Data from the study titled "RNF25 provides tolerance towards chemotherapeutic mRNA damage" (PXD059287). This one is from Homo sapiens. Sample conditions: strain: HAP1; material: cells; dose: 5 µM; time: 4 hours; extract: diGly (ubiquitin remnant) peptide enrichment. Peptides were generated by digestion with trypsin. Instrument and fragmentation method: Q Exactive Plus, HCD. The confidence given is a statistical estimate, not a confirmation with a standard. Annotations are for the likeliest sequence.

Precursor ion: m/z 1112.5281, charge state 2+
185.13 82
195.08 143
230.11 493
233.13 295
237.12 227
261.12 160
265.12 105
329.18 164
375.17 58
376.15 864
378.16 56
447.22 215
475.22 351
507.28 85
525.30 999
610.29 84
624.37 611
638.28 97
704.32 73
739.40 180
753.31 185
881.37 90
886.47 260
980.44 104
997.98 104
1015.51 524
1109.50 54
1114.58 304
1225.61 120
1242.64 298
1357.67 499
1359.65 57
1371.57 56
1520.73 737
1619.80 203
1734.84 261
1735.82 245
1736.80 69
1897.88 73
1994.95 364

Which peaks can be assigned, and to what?
y1 = 185.13, y3 = 329.18, y5 = 525.30, y6 = 624.37, y7 = 739.40, y8 = 886.47, y9 = 1015.51, y10 = 1114.58, y11 = 1242.64, y12 = 1357.67, y13 = 1520.73, y14 = 1619.80, y16 = 1897.88, y17 = 1994.95, y17 2+ = 997.98, b2 = 230.11, b6 = 704.32, y11-NH3 = 1225.61, PY-CO internal = 233.13, PY internal = 261.12, PYD internal = 376.15, PYDV internal = 475.22, PYDVY internal = 638.28, PYDVYD internal = 753.31

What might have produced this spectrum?
TQPYDVYDQVEFDVPVGSR(+10)
Confidence in the match: 99%

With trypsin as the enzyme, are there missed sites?
Missed sites: 0.

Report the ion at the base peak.
The ion at m/z 525.30 is y5, corresponding to the last 5 residues (PVGSR), charge 1+.